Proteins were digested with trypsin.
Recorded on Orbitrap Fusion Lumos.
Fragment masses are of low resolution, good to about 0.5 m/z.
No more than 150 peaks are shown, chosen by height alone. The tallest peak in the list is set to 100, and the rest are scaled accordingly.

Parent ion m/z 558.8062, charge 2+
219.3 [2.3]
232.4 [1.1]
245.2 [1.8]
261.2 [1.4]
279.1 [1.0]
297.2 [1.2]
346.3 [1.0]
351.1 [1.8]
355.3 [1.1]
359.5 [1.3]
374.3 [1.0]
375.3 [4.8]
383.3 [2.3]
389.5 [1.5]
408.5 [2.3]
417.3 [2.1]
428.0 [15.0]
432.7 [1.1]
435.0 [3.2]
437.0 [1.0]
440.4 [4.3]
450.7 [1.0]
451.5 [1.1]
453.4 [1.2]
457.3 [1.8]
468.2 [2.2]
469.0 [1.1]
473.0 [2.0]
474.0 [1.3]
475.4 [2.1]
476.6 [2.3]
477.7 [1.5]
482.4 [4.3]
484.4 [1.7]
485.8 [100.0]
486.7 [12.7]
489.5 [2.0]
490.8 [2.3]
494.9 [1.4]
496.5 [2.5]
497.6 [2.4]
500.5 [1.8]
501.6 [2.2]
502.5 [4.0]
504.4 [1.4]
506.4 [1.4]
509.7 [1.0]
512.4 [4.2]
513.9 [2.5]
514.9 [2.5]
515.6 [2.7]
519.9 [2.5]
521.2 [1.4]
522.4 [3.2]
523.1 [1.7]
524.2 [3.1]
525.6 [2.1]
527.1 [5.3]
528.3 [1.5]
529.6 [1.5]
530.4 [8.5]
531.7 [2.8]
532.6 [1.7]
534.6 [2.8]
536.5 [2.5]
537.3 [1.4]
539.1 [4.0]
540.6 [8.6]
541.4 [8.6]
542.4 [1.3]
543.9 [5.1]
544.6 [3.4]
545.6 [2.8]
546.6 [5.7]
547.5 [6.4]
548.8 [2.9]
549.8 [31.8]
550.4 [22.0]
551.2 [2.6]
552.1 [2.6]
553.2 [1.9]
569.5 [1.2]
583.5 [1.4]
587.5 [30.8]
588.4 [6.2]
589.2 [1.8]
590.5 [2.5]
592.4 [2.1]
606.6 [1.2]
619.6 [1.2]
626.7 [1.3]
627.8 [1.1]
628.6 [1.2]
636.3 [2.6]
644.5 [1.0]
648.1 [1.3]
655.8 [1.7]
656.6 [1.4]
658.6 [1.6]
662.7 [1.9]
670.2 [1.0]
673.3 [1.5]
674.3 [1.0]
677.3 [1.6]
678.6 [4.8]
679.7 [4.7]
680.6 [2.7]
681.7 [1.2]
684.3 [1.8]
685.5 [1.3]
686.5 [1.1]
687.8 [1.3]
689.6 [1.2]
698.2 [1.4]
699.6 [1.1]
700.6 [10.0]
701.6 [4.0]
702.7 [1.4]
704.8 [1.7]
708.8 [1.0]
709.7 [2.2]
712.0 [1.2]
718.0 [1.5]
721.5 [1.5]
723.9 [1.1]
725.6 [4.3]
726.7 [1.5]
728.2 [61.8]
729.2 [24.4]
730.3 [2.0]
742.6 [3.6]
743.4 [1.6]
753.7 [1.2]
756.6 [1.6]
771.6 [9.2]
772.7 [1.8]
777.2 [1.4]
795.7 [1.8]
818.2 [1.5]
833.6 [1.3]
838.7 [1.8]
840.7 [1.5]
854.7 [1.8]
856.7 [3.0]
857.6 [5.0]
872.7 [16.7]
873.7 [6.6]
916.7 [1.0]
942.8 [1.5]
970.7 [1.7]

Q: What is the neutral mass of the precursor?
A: 1115.598 Da; that is (m/z − 1.00728) times 2.

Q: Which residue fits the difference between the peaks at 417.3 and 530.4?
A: Subtraction gives 113.1, which matches the residue mass of leucine or isoleucine (L/I) (113.1).

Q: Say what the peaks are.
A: 375.3 y3 +SLR, 587.5 y5 +PD, 700.6 y6 +L, 771.6 y7 +A, 872.7 y8 +T, 417.3 b4, 530.4 b5 +L, 742.6 b7 +PD, 428.0 y8-H2O^2+, 512.4 b5-H2O, 502.5 a5, 549.8 precursor-H2O^2+, 588.4 y5 isotope, 701.6 y6 isotope, 743.4 b7 isotope, 772.7 y7 isotope, 873.7 y8 isotope

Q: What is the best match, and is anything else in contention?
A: FPTALPDSLR
Certainty: very high
Alternatives: n/a